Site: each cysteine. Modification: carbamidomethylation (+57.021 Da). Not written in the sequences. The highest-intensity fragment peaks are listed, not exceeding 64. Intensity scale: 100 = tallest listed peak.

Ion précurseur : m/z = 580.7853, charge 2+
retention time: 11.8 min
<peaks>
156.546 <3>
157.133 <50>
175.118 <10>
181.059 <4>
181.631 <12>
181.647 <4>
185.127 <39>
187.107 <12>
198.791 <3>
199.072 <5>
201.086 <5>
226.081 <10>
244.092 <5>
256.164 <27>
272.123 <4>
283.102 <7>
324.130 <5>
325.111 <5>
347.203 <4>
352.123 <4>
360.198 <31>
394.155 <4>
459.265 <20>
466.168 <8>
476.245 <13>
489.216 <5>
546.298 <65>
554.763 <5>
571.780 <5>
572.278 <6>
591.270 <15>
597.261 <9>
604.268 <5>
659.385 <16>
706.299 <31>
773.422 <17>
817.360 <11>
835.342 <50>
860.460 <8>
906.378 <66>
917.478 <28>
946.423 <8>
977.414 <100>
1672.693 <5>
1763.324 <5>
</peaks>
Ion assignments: 175.118 [y1], 360.198 [y3], 459.265 [y4], 546.298 [y5], 659.385 [y6], 773.422 [y7], 860.460 [y8], 917.478 [y9], 244.092 [b2], 226.081 [b2-H2O], 283.102 [b3-H2O], 597.261 [b6-H2O], 571.780 [parent-H2O(2+)], 572.278 [parent-H2O(2+) 13C]
ID: ENGSNLSVGQR
Probability: 99%
Alternatives: -
Calculated monoisotopic mass: 1159.5582 Da
Precursor error: -1.8 ppm
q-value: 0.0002
Protein match: Bile pigment transporter 1 (BPT1, P14772)
Observed mass: 1159.556 Da
Order taken from the database: E1-N2, G9-Q10

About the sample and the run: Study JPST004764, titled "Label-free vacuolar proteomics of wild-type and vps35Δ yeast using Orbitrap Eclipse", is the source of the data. Sampled organism(s): Saccharomyces cerevisiae. Conditions of this sample: strain: BY4741; material: isolated vacuoles; genotype: wild type; time: stationary phase. Proteins were proteolysed with trypsin. Recorded with HCD fragmentation (instrument: Orbitrap Eclipse).